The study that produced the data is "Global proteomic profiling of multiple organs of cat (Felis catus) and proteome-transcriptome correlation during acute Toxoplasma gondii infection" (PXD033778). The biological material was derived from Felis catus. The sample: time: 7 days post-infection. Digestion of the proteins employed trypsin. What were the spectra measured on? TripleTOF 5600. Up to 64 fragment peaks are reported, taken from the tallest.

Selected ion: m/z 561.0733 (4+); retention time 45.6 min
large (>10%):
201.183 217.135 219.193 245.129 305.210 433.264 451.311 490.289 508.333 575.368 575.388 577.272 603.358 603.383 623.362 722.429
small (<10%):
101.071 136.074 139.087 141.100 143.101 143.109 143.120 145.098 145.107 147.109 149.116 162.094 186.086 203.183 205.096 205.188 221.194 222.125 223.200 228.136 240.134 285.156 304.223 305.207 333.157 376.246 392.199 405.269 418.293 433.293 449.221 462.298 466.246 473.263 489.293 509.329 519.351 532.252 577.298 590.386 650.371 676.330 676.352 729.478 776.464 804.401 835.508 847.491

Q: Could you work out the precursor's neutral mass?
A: 2240.264 Da [(m/z − 1.00728) × 4].

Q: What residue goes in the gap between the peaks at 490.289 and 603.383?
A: The peaks are 113.094 apart, matching leucine or isoleucine (L/I) with residue mass 113.084.

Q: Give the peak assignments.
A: 451.311 (y1+); 508.333 (y2+); 623.362 (y3+); 722.429 (y4+); 835.508 (y5+); 433.264 (b1+); 490.289 (b2+); 603.383 (b3+); 847.491 (b5+); 473.263 (b2-NH3+); 405.269 (a1+); 462.298 (a2+); 575.388 (a3+); 186.086 (GQ internal); 205.096 (FG internal); 577.272 (PFFGQ internal); 101.071 (imm(Q)); 305.210 (cleaved tag)

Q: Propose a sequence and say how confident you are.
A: [iTRAQ8plex]-QGIPFFGQVQLVDGK[iTRAQ8plex]
Conf.: very high

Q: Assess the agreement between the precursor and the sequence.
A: Since the calculated m/z is 561.0767, the error works out to -6.1 ppm.

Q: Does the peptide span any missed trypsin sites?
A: None.

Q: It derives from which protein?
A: Alpha-2-macroglobulin (A2M, A0ABI7YCN6), residues 350 to 364.

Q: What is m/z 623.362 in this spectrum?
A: It is y3+ at m/z 623.362: the last 3 residues (DGK), charge 1+.